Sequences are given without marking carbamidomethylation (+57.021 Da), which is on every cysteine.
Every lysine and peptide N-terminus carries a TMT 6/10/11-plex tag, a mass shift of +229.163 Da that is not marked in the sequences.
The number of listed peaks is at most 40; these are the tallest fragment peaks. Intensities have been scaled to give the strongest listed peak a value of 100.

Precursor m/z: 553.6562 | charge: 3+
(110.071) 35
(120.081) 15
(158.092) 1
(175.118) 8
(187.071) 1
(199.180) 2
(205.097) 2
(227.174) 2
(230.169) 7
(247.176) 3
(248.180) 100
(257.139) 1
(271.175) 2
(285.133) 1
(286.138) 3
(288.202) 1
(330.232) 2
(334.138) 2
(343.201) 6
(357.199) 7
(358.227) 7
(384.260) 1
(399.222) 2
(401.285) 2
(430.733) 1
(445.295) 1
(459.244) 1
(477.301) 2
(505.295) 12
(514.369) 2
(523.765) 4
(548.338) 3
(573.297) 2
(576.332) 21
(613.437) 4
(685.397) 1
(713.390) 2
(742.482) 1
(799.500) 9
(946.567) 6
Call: QFAHFGEVILIR
Assignment confidence: near certain
Elemental formula: C76[13C]4H124N19[15N]O18
Precursor mass error: -2.4 ppm
Intensity explained: 62%
Bonds covered: 11 of 11
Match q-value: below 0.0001
Observed mass: 1657.947 Da
Matched peaks:
mz,ion
110.07,imm H
120.08,imm F
158.09,y(1)-NH3
175.12,y(1)
187.07,int(GE)
199.18,int(IL-CO)
205.10,int(FG)
227.17,int(IL)
230.17,intact tag
257.14,int(HF-CO)
271.18,y(2)-NH3
285.13,int(HF)
286.14,int(GEV)
288.20,y(2)
330.23,a(1)
334.14,int(FGE)
357.20,b(4)(2+)
358.23,b(1)
384.26,y(3)-NH3
399.22,int(GEVI)
401.29,y(3)
430.73,b(5)(2+)
459.24,b(6)(2+)
477.30,a(2)
505.30,b(2)
514.37,y(4)
523.77,b(7)(2+)
548.34,a(3)
573.30,b(8)(2+)
576.33,b(3)
613.44,y(5)
685.40,a(4)
713.39,b(4)
742.48,y(6)
799.50,y(7)
946.57,y(8)

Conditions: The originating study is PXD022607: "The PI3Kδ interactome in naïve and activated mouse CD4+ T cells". Sample from Mus musculus. The sample: material: CD4+ T cell blasts; extract: streptavidin affinity purification; mixed: p110δ-AviTag vs control pull-down, unstimulated vs TCR-stimulated. Protease: trypsin. Mass spectrometer: Q Exactive Plus. Fragmentation method: HCD.